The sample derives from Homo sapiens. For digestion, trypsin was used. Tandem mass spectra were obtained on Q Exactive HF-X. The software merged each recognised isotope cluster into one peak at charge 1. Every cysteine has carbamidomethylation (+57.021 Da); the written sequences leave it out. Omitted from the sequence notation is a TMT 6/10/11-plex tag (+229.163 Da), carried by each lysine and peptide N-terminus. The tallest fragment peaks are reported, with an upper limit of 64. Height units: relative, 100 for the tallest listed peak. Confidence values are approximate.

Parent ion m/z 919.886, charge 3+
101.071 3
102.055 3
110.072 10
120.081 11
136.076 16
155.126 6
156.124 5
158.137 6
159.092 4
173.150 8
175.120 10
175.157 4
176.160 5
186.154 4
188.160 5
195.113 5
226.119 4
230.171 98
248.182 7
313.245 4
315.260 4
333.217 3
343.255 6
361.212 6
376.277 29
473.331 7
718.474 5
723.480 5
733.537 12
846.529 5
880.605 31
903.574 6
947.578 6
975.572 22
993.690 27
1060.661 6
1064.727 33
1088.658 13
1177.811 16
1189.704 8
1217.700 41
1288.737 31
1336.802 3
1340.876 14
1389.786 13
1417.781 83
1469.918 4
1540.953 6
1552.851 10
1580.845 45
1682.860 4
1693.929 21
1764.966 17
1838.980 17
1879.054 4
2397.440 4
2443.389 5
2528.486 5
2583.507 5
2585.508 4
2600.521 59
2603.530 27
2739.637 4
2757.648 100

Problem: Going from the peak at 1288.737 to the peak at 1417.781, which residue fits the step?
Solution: They sit 129.044 apart, and that matches glutamate (E) (residue mass 129.043).

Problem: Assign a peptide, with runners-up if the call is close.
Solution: {"MKQELEAEYLAIFKK": "99%"}

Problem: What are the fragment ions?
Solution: 101.071 [Q immonium]; 102.055 [E immonium]; 120.081 [F immonium]; 136.076 [Y immonium]; 230.171 [whole tag]; 333.217 [a1]; 361.212 [b1]; 376.277 [y1]; 718.474 [b2]; 733.537 [y2]; 846.529 [b3]; 880.605 [y3]; 947.578 [a4]; 975.572 [b4]; 993.690 [y4]; 1060.661 [a5]; 1064.727 [y5]; 1088.658 [b5]; 1177.811 [y6]; 1189.704 [a6]; 1217.700 [b6]; 1288.737 [b7]; 1340.876 [y7]; 1389.786 [a8]; 1417.781 [b8]; 1469.918 [y8]; 1540.953 [y9]; 1552.851 [a9]; 1580.845 [b9]; 1693.929 [b10]; 1764.966 [b11]; 2397.440 [y14]; 2757.648 [prec]

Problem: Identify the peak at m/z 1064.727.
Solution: Ion: y5. m/z: 1064.727. Corresponds to the last 5 residues (AIFKK), charge 1+.

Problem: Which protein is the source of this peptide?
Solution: Sorting nexin-6 (SNX6, Q9UNH7), residues 125 to 139; the same sequence is also encoded elsewhere (other genes: 1).

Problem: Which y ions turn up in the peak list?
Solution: y1, y2, y3, y4, y5, y6, y7, y8, y9 and y14.